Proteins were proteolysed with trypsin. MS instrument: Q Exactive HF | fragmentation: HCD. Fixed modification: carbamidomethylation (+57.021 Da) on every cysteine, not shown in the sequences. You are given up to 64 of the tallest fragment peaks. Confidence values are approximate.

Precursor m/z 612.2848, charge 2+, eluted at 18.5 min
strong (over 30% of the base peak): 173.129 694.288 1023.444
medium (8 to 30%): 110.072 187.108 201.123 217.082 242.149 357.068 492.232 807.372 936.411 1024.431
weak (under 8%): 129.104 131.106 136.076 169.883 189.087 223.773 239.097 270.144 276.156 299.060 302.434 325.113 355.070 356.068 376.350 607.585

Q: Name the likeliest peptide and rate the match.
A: {"SLSEISDSEEK": "99%"}

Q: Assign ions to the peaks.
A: 276.16 y2 +EK, 492.23 y4 +SE, 694.29 y6 +SD, 807.37 y7 +I, 936.41 y8 +E, 1023.44 y9 +S, 201.12 b2 +SL, 129.10 y1-H2O, 270.14 b3-H2O, 173.13 a2, 189.09 internal-SE-CO, 217.08 internal-SE

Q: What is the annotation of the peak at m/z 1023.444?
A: At m/z 1023.444 the ion is y9, which denotes the last 9 residues (SEISDSEEK), charge 1+.